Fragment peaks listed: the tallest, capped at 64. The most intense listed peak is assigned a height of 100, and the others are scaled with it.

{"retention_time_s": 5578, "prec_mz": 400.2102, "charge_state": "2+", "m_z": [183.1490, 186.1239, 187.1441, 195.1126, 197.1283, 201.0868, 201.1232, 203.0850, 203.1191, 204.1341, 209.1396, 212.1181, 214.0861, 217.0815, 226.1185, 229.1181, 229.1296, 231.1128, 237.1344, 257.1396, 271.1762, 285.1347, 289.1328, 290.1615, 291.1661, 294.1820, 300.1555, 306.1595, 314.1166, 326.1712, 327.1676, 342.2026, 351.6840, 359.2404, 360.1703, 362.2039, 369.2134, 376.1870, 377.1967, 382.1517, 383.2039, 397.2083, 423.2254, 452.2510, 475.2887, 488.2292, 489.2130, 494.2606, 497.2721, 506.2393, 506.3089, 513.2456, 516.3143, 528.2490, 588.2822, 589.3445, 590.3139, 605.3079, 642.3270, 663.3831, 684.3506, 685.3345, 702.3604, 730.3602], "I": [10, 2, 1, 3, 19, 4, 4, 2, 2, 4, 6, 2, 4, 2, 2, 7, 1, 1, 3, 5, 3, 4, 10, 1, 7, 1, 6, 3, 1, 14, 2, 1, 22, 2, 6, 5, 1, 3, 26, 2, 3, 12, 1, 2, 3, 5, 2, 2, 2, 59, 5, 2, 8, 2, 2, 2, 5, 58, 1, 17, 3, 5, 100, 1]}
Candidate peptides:
#1 PPVEAMR - confident
Modifications: none
Error: +0.0 ppm
Matched intensity: 75%
Taxon: Chlorobaculum tepidum
Observed mass: 798.406 Da
Residues the ladder does not order: M6-R7
Marked peaks: 702.3604 [y6], 506.2393 [y4], 605.3079 [y5], 377.1967 [y3], 351.6840 [y6^2], 197.1283 [int(PV)], 326.1712 [int(PVE)], 397.2083 [int(PVEA)], 289.1328 [y2-NH3], 229.1181 [int(VE)], 300.1555 [int(VEA)], 360.1703 [y3-NH3], 488.2292 [y4-H2O], 685.3345 [y6-NH3], 201.1232 [int(VE-CO)], 201.0868 [int(EA)], 306.1595 [y2], 684.3506 [y6-H2O], 195.1126 [b2], 203.0850 [int(AM)], 489.2130 [y4-NH3], 528.2490 [int(PVEAM)], 588.2822 [y5-NH3], 494.2606 [b5], 294.1820 [b3], 423.2254 [b4]

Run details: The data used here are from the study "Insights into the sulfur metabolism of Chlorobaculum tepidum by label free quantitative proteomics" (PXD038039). Biological source: Chlorobaculum tepidum TLS. Experimental condition: material: whole cell lysate; time: 20 hours post incubation. Enzymatic digestion was performed using trypsin. Precursor fragmentation: HCD.